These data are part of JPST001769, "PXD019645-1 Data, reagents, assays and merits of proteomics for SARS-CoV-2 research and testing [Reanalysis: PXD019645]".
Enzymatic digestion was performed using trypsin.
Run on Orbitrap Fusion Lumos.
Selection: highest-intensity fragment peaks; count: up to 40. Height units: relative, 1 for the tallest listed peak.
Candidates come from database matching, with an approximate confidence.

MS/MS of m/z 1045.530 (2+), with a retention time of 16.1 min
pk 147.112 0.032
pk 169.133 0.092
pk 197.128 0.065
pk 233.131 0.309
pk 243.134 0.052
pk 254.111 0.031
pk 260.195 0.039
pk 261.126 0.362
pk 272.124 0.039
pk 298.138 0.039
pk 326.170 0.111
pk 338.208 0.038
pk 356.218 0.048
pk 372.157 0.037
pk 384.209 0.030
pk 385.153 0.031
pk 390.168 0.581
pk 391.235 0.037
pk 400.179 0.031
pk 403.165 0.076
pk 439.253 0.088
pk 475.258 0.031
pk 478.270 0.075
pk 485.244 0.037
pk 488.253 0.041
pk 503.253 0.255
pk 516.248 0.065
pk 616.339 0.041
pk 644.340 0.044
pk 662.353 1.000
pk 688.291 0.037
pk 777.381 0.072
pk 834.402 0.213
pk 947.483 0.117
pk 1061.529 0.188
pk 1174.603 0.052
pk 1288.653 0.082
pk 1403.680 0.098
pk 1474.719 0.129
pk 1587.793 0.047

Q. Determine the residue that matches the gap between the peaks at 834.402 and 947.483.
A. The difference is 113.081, which corresponds to leucine or isoleucine (L/I), residue mass 113.084.

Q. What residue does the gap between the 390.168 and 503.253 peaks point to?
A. Difference 113.085, in line with leucine or isoleucine (L/I) (residue mass 113.084).

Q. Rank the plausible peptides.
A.
1) M(ox)IELLADNINLGDPSSMLK (secure, 99%)

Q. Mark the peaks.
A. 662.35 [y6+] | 390.17 [b3+] | 261.13 [b2+] | 233.13 [a2+] | 503.25 [b4+] | 834.40 [y8+] | 1061.53 [y10+] | 1474.72 [y14+] | 947.48 [y9+] | 326.17 [b3-CH4SO+] | 1403.68 [y13+] | 439.25 [b4-CH4SO+] | 1288.65 [y12+] | 403.17 [internal PSSM] | 478.27 [y4+] | 777.38 [y7+] | 516.25 [internal PSSML] | 197.13 [b2-CH4SO+] | 1174.60 [y11+] | 243.13 [internal IE] | 356.22 [internal IEL] | 1587.79 [y15+] | 644.34 [y6-H2O+] | 616.34 [b5+] | 272.12 [internal PSS] | 260.20 [y2+] | 338.21 [internal IEL-H2O] | 391.24 [y3+] | 485.24 [b4-H2O+] | 372.16 [b3-H2O+] | 147.11 [y1+] | 475.26 [a4+] | 254.11 [internal PSS-H2O] | 400.18 [internal NLGD]